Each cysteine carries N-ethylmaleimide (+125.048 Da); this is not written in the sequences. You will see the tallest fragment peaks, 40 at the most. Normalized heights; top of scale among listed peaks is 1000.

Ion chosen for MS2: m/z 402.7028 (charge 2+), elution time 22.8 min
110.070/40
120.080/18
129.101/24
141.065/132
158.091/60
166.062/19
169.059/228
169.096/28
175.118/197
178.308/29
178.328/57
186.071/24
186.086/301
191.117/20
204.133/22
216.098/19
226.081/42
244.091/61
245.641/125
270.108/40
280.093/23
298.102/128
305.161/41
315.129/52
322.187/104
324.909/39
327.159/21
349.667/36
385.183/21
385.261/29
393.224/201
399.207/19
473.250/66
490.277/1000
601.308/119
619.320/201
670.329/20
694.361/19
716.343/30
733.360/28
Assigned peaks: 175.12 -> y1+, 322.19 -> y2+, 393.22 -> y3+, 490.28 -> y4+, 245.64 -> y4++, 619.32 -> y5+, 733.36 -> y6+, 186.09 -> b2+, 315.13 -> b3+, 305.16 -> y2-NH3+, 473.25 -> y4-NH3+, 601.31 -> y5-H2O+, 716.34 -> y6-NH3+, 169.06 -> b2-NH3+, 298.10 -> b3-NH3+, 158.09 -> a2+, 169.10 -> internal-PA, 216.10 -> internal-NE-CO, 226.08 -> internal-NE-H2O, 244.09 -> internal-NE, 120.08 -> immonium F
Best match: ANEPAFR [99%]
PTMs: none
Chemical formula: C35H53N11O11
Calculated monoisotopic mass: 803.3926 Da
Precursor mass error: -1.9 ppm
Share of listed intensity explained: 83%
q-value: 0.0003
Residues the ladder does not order: none

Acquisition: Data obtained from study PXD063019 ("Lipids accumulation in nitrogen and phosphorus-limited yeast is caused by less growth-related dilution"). The study covers Yarrowia lipolytica and Rhodotorula toruloides. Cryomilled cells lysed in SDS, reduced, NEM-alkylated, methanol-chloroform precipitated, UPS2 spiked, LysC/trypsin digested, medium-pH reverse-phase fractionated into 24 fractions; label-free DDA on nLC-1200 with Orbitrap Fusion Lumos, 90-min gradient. Recorded for this sample: strain: IFO0880; material: cells; method: label-free data-dependent acquisition, Orbitrap Fusion Lumos. Digest: trypsin. The fragments were produced by HCD.